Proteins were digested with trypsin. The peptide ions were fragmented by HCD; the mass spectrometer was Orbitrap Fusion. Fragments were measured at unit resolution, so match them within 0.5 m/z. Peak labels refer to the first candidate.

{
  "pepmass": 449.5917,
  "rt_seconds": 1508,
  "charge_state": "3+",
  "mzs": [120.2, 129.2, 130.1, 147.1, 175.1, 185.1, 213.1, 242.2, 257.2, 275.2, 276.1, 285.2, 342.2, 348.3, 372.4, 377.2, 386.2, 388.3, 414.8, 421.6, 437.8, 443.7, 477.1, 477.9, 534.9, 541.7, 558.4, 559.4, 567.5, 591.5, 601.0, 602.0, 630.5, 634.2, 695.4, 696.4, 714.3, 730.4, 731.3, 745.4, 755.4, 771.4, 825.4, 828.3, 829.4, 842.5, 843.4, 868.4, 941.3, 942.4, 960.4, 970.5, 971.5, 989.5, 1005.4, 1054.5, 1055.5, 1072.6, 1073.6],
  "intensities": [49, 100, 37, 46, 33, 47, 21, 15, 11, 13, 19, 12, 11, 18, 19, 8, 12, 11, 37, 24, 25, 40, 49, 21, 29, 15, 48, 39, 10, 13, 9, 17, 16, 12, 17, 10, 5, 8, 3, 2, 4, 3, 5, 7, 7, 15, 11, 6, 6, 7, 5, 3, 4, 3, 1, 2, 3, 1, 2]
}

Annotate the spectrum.
129.2	y1-H2O
120.2	immonium F
558.4	y5
147.1	y1
443.7	prec-H2O+++
414.8	b7-H2O++
421.6	y7++
213.1	b2-NH3
348.3	y6++
695.4	y6
842.5	y7
275.2	y2
634.2	b5-H2O
386.2	b6-H2O++
257.2	y2-H2O
388.3	y3
696.4	y6 M+1
601.0	b10++ or y10-H2O++
377.2	b3
942.4	b8-NH3
829.4	b7-NH3
828.3	b7-H2O
825.4	y7-NH3
1055.5	b9-NH3
970.5	y8
771.4	b6-H2O
1054.5	b9-H2O
1072.6	b9

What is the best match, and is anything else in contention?
QTFQFHGILKK
ID confidence: 0.99

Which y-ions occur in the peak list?
y1, y2, y3, y5, y6, y7 and y8.

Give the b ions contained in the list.
b3 and b9.